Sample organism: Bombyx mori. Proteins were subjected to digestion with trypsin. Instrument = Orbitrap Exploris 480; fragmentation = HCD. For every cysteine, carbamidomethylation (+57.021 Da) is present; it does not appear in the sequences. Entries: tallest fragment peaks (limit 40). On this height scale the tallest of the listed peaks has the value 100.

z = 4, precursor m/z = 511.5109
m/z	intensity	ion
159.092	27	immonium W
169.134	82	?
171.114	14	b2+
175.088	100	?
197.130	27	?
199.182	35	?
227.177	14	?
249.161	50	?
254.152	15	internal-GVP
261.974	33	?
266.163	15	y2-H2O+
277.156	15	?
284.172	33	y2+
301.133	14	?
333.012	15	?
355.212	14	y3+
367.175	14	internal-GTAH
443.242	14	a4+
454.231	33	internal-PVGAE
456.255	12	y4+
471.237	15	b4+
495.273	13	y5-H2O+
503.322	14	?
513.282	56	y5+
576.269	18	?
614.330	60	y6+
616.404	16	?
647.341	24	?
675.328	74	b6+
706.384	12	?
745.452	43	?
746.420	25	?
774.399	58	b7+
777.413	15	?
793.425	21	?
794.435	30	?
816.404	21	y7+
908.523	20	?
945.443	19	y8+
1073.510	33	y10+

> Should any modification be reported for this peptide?
Yes, the peptide carries oxidation on W13.

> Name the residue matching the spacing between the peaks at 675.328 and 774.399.
Gap 99.071: valine (V), residue mass 99.068.

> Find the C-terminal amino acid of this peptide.
Lysine, symbol K.

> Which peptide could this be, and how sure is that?
- VAYHFGVPVGAEW[Oxidation]TGTAHK: very likely

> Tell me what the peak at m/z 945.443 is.
Identity of m/z 945.443: y8+ - the last 8 residues (EWTGTAHK), charge 1+.

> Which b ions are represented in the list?
b2, b4, b6 and b7.

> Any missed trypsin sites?
Zero missed sites.

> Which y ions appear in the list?
y2, y3, y4, y5, y6, y7, y8 and y10.